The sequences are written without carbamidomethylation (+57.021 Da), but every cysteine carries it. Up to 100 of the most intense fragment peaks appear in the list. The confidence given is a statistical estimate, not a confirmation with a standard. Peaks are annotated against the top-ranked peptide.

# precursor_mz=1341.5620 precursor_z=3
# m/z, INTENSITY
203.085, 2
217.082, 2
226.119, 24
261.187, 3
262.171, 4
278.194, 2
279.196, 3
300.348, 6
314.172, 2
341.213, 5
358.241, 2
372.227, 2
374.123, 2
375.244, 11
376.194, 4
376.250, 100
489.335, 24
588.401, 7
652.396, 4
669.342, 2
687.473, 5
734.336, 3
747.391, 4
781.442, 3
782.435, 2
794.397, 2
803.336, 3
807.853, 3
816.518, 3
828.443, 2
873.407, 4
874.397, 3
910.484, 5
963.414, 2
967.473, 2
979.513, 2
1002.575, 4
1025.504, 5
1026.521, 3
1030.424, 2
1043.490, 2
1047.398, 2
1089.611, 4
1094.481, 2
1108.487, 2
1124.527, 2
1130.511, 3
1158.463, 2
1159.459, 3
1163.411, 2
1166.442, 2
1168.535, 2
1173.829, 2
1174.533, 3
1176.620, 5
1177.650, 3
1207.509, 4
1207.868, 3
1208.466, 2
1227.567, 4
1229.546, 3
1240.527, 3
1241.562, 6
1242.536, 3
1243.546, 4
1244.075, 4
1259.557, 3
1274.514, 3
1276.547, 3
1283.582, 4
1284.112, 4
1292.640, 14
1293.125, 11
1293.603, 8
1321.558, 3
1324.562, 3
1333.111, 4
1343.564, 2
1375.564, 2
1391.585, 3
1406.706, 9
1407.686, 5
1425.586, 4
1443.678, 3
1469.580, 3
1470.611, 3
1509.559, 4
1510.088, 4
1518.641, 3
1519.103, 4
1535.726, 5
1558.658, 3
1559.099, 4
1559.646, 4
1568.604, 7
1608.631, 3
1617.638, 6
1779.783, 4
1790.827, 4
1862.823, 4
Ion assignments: 279.196 (y2 +QK(+4)), 376.250 (y3 +P), 489.335 (y4 +I), 588.401 (y5 +V), 687.473 (y6 +V), 816.518 (y7 +E), 1002.575 (y9 +GE), 1089.611 (y10 +S), 1176.620 (y11 +S), 1406.706 (y13 +DD), 1535.726 (y14 +E), 1779.783 (y16 +DE), 203.085 (b2 +MA), 1227.567 (b11), 1443.678 (b13 +SE), 1558.658 (b14 +D), 261.187 (y2-H2O), 262.171 (y2-NH3), 358.241 (y3-H2O), 1159.459 (y20-H2O^2), 652.396 (int(PPPK(+4)EV))
Best match: MAPPPK(+4)EVEEDSEDEEMS(ph)EDEEDDSSGEEVVIPQK(+4)
Match probability: 0.70
Alternative assignments: MAPPPK(+4)EVEEDS(ph)EDEEMSEDEEDDSSGEEVVIPQK(+4) 0.20
These differ only in where the modification sits.
From protein: Nucleolin (NCL, P19338)

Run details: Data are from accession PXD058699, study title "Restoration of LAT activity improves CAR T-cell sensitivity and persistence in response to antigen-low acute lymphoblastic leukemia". This sample is of Homo sapiens origin. The study asks why CD22BBz CAR T-cells respond poorly to antigen-low leukemia, using SILAC phosphoproteomics. CD22BBz CAR Jurkat cells were co-incubated for 15 minutes with NALM6 cells expressing wild-type or low CD22. Heavy and light CAR-Jurkat cells were mixed per replicate, with label-flip in two of four replicates. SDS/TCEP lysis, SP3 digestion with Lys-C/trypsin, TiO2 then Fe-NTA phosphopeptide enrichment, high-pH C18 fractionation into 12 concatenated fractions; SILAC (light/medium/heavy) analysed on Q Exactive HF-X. Conditions of this sample: strain: Jurkat (CD22BBz CAR clone) co-incubated with NALM6; material: cells; time: 15 min co-incubation; extract: phosphopeptides (TiO2 and Fe-NTA enrichment); fraction: high pH fraction 6. The peptides come from proteins digested with trypsin. Instrument: Q Exactive HF-X, HCD.